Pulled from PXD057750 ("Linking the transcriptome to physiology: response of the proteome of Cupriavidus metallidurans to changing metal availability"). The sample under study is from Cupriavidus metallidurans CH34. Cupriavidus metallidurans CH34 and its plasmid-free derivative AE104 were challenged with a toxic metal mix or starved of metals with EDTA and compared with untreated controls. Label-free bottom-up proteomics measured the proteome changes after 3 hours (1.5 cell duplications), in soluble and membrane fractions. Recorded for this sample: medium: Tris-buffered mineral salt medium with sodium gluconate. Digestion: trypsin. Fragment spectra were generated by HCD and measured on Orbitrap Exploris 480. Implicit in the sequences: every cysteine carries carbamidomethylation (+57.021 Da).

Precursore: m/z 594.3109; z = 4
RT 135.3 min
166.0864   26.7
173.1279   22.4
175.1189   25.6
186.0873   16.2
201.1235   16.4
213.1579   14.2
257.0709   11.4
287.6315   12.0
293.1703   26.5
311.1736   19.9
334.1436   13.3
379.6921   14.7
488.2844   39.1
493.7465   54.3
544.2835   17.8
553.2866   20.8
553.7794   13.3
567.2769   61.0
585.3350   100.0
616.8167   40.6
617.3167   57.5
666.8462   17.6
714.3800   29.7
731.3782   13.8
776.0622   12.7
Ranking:
1. HWTPVHLDFVVESLEPAIER (90%)
Modified residues: none | Molecular formula: C110H164N28O31 | Intensity explained: 70% | Measured neutral mass: 2373.214 Da | Order not shown by the fragments: H1-H6, L7-D8, V11-L14, A17-E19
Fragment ions:
y(5)	585.3350
b(9)++	567.2769
b(10)++ iso1	617.3167
b(8)++	493.7465
b(10)++	616.8167
y(4)	488.2844
y(6)	714.3800
y(5)++	293.1703
y(1)	175.1189
internal-SL-CO	173.1279
internal-SL	201.1235
b(6)++	379.6921